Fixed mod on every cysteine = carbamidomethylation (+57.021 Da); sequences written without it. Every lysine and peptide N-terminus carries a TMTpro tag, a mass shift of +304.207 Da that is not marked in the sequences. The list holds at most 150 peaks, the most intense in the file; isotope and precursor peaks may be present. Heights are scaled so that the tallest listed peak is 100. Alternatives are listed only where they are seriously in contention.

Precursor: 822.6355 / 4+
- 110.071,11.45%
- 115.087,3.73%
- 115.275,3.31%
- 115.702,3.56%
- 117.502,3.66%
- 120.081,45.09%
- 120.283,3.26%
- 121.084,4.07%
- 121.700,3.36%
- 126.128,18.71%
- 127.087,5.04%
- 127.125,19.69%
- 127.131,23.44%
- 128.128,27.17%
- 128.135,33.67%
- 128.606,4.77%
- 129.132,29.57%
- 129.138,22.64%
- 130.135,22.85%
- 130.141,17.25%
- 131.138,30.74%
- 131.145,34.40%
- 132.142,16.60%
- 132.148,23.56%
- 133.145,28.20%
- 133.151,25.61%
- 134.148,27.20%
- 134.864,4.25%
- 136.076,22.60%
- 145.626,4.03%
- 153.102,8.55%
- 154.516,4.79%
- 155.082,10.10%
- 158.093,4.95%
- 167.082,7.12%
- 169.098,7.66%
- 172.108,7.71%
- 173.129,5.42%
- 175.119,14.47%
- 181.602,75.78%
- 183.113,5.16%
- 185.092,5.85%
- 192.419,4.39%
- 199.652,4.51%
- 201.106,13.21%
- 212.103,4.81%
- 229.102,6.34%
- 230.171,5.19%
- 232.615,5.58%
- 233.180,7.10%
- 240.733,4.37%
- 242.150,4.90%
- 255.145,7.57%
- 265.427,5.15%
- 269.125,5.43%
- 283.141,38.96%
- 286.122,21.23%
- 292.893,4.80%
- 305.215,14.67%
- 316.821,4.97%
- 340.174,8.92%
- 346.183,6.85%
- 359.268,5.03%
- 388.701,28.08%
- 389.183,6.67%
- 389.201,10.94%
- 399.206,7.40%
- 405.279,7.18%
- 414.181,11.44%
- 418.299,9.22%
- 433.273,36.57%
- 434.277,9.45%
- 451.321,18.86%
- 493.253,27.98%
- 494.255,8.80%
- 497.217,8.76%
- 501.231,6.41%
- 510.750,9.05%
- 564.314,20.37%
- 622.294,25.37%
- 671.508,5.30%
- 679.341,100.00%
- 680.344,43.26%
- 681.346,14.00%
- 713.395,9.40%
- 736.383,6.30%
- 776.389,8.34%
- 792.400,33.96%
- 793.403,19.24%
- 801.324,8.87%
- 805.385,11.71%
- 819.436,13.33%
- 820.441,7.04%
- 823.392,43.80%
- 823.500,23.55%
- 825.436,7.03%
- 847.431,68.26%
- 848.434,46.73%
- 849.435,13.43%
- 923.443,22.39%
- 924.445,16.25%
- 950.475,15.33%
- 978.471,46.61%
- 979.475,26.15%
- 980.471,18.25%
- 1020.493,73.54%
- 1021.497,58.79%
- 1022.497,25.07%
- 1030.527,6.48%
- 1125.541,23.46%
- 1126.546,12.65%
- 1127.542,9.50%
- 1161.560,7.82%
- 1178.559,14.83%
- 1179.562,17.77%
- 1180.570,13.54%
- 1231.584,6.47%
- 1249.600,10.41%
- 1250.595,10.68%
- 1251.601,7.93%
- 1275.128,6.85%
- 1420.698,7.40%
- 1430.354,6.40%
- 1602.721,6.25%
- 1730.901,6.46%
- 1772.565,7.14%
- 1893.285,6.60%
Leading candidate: QMDPAMFPGQMTGGDGLAGTPMGIEFGGGR
Conf.: 99%
Other candidates: -
Modifications: only the fixed ones
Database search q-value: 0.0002
From protein: B-cell CLL/lymphoma 9-like protein (Bcl9l, Q67FY2)
Location: 714-743
Species: Mus musculus
Measured neutral mass: 3286.513 Da
Ions assigned: 120.081: imm. F, 121.084: imm. F 13C, 126.128: tag reporter, 127.087: int. PG-CO, 127.125: tag reporter, 127.131: tag reporter, 128.128: tag reporter, 128.135: tag reporter, 129.132: tag reporter, 129.138: tag reporter, 130.135: tag reporter, 130.141: tag reporter, 131.138: tag reporter, 131.145: tag reporter, 132.142: tag reporter, 132.148: tag reporter, 133.145: tag reporter, 133.151: tag reporter, 134.148: tag reporter, 155.082: int. PG, 158.093: y1-NH3, 169.098: int. PA, 175.119: y1, 201.106: int. PM-CO, 229.102: int. PM, 242.150: int. GLA, 283.141: int. PGQ, 286.122: int. PMG, 305.215: cleaved tag, 346.183: y4, 399.206: int. PMGI, 405.279: a1, 414.181: int. PGQM, 433.273: b1, 434.277: b1 13C, 493.253: y5, 494.255: y5 13C, 510.750: y10 2+, 564.314: b2, 622.294: y6, 679.341: b3, 680.344: b3 13C, 681.346: b3 13C2, 776.389: b4, 792.400: y8, 793.403: y8 13C, 819.436: a5, 820.441: a5 13C, 847.431: b5, 848.434: b5 13C, 849.435: b5 13C2, 923.443: y9, 924.445: y9 13C, 950.475: a6, 978.471: b6, 979.475: b6 13C, 980.471: b6 13C2, 1020.493: y10, 1021.497: y10 13C, 1022.497: y10 13C2, 1125.541: b7, 1126.546: b7 13C, 1127.542: b7 13C2, 1178.559: y12, 1179.562: y12 13C, 1180.570: y12 13C2, 1231.584: y13-H2O, 1249.600: y13, 1250.595: y13 13C, 1251.601: y13 13C2

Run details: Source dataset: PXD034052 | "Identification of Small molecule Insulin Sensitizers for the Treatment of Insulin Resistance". The sample comes from Mus musculus. Conditions of this sample: multiplex: pooled TMTpro-16plex channels of mixed experimental conditions. Proteins were digested with trypsin. Mass spectrometer: Orbitrap Eclipse. Fragmentation method: HCD.